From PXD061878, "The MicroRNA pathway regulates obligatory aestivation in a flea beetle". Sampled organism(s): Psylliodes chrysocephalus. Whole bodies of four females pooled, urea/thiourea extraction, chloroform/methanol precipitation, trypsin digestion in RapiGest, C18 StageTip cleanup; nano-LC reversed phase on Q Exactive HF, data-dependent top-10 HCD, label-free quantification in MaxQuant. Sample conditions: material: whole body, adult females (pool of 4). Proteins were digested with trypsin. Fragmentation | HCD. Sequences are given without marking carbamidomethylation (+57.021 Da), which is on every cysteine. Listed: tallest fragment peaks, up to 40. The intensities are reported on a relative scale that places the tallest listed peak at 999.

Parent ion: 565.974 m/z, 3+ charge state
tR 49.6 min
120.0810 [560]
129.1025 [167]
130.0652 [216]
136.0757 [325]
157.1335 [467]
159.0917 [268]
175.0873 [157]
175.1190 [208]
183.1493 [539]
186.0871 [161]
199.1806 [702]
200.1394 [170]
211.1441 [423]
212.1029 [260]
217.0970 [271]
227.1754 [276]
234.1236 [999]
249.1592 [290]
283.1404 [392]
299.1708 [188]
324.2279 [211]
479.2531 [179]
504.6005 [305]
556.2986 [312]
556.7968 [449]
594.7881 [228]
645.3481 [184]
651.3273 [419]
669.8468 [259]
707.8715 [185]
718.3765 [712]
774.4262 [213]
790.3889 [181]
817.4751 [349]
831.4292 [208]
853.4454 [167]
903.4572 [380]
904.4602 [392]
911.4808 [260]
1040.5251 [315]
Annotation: y10(2+) at 594.7881; y11(2+) +L at 651.3273; y12(2+) +L at 707.8715; y13(3+) +P at 504.6005; y1-H2O at 129.1025; a2 at 157.1335; Imm-F at 120.0810
Best candidate: ALPLLVEFNHDTAQK 60%; FLPPYDAIEFLKSR 5%
The evidence is split between these peptides.